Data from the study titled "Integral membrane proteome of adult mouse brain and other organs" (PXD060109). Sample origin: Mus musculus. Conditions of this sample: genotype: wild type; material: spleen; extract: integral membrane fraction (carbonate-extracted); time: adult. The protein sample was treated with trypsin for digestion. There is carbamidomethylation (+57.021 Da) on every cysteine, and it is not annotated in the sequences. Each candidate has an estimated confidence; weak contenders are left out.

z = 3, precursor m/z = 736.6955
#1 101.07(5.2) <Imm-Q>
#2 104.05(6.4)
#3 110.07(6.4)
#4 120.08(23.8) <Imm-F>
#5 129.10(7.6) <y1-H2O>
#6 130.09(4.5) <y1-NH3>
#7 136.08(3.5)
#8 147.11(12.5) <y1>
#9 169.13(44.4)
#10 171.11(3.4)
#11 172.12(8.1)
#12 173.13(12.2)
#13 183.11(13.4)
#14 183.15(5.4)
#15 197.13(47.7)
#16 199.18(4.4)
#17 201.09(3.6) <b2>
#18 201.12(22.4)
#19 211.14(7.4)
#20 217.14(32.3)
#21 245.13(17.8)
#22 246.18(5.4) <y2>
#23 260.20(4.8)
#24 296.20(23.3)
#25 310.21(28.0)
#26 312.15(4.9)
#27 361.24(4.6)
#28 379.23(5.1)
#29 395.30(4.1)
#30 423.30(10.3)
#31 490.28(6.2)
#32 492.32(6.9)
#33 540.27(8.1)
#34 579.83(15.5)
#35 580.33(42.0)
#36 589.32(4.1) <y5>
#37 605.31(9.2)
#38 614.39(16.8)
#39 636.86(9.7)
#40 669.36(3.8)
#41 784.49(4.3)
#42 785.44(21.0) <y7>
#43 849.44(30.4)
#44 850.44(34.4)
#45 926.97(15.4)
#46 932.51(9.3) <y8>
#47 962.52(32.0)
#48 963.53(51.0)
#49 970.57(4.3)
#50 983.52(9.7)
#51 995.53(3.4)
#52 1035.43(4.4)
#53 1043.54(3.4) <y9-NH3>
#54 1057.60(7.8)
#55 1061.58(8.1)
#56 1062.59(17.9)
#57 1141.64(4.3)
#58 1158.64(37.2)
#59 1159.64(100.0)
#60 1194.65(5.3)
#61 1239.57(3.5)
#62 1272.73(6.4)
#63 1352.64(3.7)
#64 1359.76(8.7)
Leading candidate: EALTDADDFGLQFPVDLDVK
Reliability: 90%
Not ruled out: none in contention
Modifications: none
Cleavages seen: 6 of 19
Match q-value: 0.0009
Source protein: Phospholipid scramblase 3 (Plscr3, Q9JIZ9)
Protein's organism: Mus musculus
Order not fixed by the main ion series: E1-A2, L3-Q12, P14-V15, D16-D18
Likely co-fragmented peptide: ISLPVILMDETLK [z=2] - b2 201.12 | y2 260.20 | y3 361.24 | y4 490.28 | y5 605.31 | y7 849.44 | y8 962.52 | y9 1061.58 | y10 1158.64